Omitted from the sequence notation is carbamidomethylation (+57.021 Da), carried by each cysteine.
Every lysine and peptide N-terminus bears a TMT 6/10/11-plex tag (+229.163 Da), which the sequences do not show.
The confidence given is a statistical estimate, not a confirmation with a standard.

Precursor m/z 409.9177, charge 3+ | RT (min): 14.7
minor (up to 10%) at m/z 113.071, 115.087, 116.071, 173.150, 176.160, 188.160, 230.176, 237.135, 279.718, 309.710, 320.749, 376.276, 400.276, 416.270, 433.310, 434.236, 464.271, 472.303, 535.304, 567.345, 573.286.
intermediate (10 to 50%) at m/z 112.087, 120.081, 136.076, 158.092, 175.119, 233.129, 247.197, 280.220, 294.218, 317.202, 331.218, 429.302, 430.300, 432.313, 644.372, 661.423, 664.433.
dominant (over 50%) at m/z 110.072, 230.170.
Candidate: TPRPLTSAR
ID confidence: 98%
Monoisotopic mass: 1226.7298 Da
Bond coverage: 4 of 8
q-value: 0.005
Source protein: Ribosomal RNA processing protein 1 homolog A (RRP1, P56182)
Position in protein: 436-444
Protein's organism: Homo sapiens
Neutral mass: 1226.731 Da
Fragment ions: 112.087 (imm. R-NH3), 158.092 (y1-NH3), 175.119 (y1), 230.170 (cleaved tag), 331.218 (b1), 400.276 (a2), 434.236 (y4), 567.345 (b3-NH3), 644.372 (y6)

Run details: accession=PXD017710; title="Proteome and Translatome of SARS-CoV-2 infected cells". Taxon: Homo sapiens. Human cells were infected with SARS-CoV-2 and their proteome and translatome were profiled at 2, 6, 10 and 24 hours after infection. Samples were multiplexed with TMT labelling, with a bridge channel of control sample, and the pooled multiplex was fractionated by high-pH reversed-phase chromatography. The sample: run type: fraction series; material: cells; fraction: 7. Digested with trypsin. Peptides were fragmented with HCD and the spectra were recorded on Q Exactive HF.